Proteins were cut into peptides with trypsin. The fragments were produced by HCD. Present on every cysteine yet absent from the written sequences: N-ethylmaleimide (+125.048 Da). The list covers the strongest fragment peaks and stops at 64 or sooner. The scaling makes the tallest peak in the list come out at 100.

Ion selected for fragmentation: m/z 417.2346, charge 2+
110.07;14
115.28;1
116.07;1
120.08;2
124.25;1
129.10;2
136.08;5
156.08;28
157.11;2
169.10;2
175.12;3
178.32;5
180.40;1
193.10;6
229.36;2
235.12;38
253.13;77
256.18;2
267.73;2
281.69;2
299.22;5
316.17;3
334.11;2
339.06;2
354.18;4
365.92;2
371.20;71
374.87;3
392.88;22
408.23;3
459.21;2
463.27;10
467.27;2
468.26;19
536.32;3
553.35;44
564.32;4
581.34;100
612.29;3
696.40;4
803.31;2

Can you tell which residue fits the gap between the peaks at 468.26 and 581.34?
The spacing comes out at 113.08. That corresponds to leucine or isoleucine (L/I), residue mass 113.08.

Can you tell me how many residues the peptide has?
Length: 7 residues.

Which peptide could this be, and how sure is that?
  RVDPLPH	near certain, 98%

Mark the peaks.
110.07  immonium H
156.08  y1
235.12  y2-18
253.13  y2
256.18  b2
354.18  b3-17
371.20  b3
408.23  parent-18(2+)
463.27  y4
468.26  b4
553.35  a5
564.32  b5-17
581.34  b5

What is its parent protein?
FGENESH: predicted gene_3.244 protein (FGENESH: predicted gene_3.244, A0A0K3CBC3, Rhodotorula toruloides), residues 79 to 85; it is shared, with other genes numbering 3.

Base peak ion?
Assignment for m/z 581.34: b5, i.e. the first 5 residues (RVDPL), charge 1+.